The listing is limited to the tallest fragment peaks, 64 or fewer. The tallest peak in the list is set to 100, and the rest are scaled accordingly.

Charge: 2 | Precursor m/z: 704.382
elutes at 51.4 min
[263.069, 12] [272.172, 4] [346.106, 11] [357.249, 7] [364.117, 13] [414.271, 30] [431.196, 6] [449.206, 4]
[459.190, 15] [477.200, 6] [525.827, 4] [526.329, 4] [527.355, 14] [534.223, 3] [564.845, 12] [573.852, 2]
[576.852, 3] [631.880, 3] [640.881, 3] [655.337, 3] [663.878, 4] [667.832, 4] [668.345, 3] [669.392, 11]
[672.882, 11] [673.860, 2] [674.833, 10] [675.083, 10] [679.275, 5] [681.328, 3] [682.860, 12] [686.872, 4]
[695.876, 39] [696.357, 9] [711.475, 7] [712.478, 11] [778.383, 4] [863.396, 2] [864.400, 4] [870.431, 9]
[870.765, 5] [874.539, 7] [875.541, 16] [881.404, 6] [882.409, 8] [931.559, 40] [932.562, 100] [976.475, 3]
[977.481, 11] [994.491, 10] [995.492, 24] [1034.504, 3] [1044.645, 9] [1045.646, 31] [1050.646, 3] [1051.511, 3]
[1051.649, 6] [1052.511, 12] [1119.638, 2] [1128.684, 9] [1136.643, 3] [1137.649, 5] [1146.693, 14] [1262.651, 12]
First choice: M[Oxidation]DTIGYK[Propionyl]IGPIK
Assignment confidence: 0.90
Molecular formula: C64H106N14O19S
Calculated monoisotopic mass: 1406.7479 Da
Matched intensity: 31%
Measured neutral mass: 1406.749 Da
Order not shown by the fragments: M1-D2, P10-K12
Fragment annotation: 357.249 y3; 414.271 y4; 527.355 y5; 711.475 y6; 874.539 y7; 931.559 y8; 1044.645 y9; 263.069 b2; 364.117 b3; 477.200 b4; 534.223 b5; 881.404 b7; 994.491 b8; 1051.511 b9; 346.106 b3-H2O; 459.190 b4-H2O; 679.275 b6-H2O; 863.396 b7-H2O; 976.475 b8-H2O; 449.206 a4

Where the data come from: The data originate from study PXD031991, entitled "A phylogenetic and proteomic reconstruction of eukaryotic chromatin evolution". Sample details: organism: Acanthamoeba castellanii; extract: acid-extracted histones. The digesting enzyme was trypsin. These are CID spectra acquired on Orbitrap Fusion Lumos.